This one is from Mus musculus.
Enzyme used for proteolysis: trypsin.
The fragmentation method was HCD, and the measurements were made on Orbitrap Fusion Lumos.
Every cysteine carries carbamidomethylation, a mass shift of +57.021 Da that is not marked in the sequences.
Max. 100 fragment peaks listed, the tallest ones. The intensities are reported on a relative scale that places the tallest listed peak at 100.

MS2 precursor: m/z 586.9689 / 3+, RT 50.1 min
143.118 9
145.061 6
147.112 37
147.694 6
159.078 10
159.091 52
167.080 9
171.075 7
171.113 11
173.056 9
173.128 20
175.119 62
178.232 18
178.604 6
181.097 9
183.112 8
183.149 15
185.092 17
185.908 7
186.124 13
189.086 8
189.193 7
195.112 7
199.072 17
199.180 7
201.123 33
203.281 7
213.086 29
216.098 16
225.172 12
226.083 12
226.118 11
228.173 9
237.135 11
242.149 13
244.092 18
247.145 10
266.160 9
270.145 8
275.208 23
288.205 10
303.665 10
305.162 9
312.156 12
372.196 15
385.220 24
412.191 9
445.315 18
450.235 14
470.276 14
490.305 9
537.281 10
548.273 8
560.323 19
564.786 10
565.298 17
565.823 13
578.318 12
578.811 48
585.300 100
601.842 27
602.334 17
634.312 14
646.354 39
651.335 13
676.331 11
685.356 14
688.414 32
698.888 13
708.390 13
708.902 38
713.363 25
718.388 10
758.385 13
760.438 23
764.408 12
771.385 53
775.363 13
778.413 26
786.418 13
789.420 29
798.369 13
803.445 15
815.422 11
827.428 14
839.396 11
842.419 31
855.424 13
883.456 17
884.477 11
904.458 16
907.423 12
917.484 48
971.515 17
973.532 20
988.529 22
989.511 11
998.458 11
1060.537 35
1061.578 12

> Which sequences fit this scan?
1. RVVDDWANDGWGLKK, probability 0.99

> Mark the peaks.
  585.30 b5
  771.39 b6
  159.09 imm. W
  917.48 y8
  147.11 y1
  688.41 y6
  842.42 b7
  275.21 y2
  988.53 y9
  445.32 y4
  803.45 y7
  470.28 b4
  450.24 y8-18(2+)
  798.37 b14-17(2+)
  786.42 y7-17

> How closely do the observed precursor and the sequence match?
The m/z calculates to 586.9689, so the error is 0.0 ppm.

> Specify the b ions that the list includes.
b4, b5, b6 and b7.